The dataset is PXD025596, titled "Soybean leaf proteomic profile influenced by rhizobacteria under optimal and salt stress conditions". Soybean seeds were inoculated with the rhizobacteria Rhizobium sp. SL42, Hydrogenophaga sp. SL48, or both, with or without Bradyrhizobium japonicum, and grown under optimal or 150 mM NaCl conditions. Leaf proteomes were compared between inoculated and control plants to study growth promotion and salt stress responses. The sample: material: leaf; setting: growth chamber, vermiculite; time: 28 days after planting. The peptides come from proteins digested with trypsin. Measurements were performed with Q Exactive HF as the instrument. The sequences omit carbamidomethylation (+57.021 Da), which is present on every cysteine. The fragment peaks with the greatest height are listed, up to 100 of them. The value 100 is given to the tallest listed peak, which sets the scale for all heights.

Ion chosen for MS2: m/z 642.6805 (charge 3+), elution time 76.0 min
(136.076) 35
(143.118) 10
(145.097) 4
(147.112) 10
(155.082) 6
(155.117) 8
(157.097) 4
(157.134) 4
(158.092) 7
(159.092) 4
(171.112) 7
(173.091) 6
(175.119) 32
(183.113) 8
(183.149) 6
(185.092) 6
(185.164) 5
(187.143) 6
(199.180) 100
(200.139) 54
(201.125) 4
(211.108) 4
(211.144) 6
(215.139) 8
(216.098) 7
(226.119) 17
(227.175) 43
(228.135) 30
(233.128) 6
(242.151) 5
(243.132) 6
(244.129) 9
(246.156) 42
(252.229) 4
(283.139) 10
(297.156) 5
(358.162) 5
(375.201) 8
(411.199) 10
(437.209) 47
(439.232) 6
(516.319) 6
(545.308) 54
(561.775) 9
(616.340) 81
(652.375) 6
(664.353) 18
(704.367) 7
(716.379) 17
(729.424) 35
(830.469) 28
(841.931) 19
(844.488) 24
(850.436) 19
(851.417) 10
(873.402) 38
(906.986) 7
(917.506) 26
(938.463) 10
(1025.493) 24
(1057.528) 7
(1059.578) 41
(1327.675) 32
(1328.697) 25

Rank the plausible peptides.
LLEDKPGQQSTIAGIEAR
Estimated probability: 0.99
Alternative assignments: n/a

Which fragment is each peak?
m/z 199.18: a2
m/z 616.34: y6
m/z 545.31: y5
m/z 227.18: b2
m/z 246.16: y2
m/z 729.42: y7
m/z 1327.68: y13
m/z 175.12: y1
m/z 830.47: y8
m/z 917.51: y9
m/z 850.44: y16^2+
m/z 841.93: y16-NH3^2+
m/z 664.35: y13^2+
m/z 143.12: int(GI-CO)
m/z 411.20: int(PGQQ)
m/z 283.14: int(PGQ)
m/z 244.13: int(DK)
m/z 375.20: y3
m/z 215.14: int(TI)
m/z 158.09: y1-NH3
m/z 906.99: y17^2+
m/z 171.11: int(GI)
m/z 216.10: int(QS)
m/z 187.14: int(TI-CO)
m/z 243.13: int(LE)
m/z 155.08: int(PG)
m/z 242.15: int(IAG)
m/z 358.16: int(LED)

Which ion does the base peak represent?
The peak at m/z 199.180 is assigned to a2, which represents the first 2 residues (LL), charge 1+, minus CO.

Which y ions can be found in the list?
y1, y2, y3, y5, y6, y7, y8, y9, y13, y16 and y17.